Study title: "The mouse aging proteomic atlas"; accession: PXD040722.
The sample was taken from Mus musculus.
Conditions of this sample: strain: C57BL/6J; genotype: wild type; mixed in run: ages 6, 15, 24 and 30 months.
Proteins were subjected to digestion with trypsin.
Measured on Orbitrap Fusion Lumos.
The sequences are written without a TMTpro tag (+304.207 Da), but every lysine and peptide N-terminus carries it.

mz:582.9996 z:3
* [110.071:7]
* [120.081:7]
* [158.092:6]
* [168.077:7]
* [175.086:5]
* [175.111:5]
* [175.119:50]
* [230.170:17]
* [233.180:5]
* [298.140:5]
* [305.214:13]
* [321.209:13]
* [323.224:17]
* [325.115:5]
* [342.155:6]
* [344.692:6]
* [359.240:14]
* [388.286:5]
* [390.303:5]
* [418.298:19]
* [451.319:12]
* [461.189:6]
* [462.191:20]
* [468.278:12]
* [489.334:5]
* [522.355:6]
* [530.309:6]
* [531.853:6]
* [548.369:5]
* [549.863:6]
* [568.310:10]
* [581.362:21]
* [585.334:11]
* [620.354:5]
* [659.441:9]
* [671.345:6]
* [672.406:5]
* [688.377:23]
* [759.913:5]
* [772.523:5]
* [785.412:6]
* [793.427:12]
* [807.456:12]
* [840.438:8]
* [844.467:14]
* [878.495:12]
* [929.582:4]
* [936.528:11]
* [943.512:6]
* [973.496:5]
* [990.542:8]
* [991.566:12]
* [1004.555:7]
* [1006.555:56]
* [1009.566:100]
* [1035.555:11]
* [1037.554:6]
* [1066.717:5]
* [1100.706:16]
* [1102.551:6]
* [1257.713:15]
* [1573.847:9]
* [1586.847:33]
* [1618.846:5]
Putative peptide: IAREEGVPTLW(ox)R (50%); alternatively IAREEGVP(ox)TLWR (25%)
Localization is not certain.
Neutral mass: 1745.977 Da
Peak identities under the best match:
* [110.071:7] ?
* [120.081:7] ?
* [158.092:6] y1-NH3
* [168.077:7] ?
* [175.086:5] ?
* [175.111:5] ?
* [175.119:50] y1
* [230.170:17] ?
* [233.180:5] ?
* [298.140:5] ?
* [305.214:13] intact tag
* [321.209:13] ?
* [323.224:17] b3++
* [325.115:5] ?
* [342.155:6] ?
* [344.692:6] y5++
* [359.240:14] ?
* [388.286:5] ?
* [390.303:5] a1
* [418.298:19] b1
* [451.319:12] ?
* [461.189:6] ?
* [462.191:20] ?
* [468.278:12] ?
* [489.334:5] b2
* [522.355:6] ?
* [530.309:6] b7++
* [531.853:6] ?
* [548.369:5] ?
* [549.863:6] ?
* [568.310:10] ?
* [581.362:21] ?
* [585.334:11] ?
* [620.354:5] b9-H2O++
* [659.441:9] ?
* [671.345:6] y5-NH3
* [672.406:5] ?
* [688.377:23] y5
* [759.913:5] ?
* [772.523:5] ?
* [785.412:6] ?
* [793.427:12] ?
* [807.456:12] ?
* [840.438:8] ?
* [844.467:14] y7
* [878.495:12] ?
* [929.582:4] ?
* [936.528:11] ?
* [943.512:6] b6-NH3
* [973.496:5] ?
* [990.542:8] ?
* [991.566:12] ?
* [1004.555:7] ?
* [1006.555:56] ?
* [1009.566:100] ?
* [1035.555:11] ?
* [1037.554:6] ?
* [1066.717:5] ?
* [1100.706:16] ?
* [1102.551:6] y9
* [1257.713:15] b9
* [1573.847:9] ?
* [1586.847:33] ?
* [1618.846:5] ?